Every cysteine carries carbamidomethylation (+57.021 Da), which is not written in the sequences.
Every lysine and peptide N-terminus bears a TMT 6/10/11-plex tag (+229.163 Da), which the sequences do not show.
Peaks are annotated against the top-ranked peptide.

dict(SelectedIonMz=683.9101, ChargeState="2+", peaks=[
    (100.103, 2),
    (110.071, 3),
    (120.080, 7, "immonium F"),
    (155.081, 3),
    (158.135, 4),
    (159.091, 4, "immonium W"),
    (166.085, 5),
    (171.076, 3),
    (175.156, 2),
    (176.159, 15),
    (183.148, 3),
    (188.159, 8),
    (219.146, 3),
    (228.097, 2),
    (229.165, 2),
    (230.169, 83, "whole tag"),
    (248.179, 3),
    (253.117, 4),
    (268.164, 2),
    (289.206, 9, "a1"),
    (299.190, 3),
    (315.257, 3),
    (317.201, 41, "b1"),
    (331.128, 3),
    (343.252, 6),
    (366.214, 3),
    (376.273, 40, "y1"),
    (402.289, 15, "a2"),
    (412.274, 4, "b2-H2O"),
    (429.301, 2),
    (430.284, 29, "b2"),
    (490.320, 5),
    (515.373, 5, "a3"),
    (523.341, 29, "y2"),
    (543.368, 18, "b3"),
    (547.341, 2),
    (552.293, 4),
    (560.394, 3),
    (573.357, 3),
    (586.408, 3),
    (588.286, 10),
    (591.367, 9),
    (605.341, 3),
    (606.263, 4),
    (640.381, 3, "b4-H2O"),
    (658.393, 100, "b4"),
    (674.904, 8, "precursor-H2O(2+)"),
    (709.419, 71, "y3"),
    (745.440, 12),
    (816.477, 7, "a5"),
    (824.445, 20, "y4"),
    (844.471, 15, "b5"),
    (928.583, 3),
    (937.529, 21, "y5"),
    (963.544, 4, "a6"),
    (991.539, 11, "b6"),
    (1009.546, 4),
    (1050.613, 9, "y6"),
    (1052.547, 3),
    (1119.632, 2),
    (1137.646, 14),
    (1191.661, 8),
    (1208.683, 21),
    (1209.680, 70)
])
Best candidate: SILDWFK (99%)
Modifications: only the fixed ones; Theoretical neutral mass: 1365.8062 Da; Mass error: -0.4 ppm; Explained intensity: 67%; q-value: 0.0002; From protein: ADP-ribosylation factor-like protein 8B (NEMVEDRAFT_v1g236613, A7RT65); Protein positions: 7-13

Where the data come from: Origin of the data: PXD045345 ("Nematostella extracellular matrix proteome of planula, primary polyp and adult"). In terms of species, the sample is from Nematostella vectensis. Conditions of this sample: material: decellularized mesoglea (extracellular matrix). Cleavage enzyme: trypsin. Analysis was carried out on Q Exactive.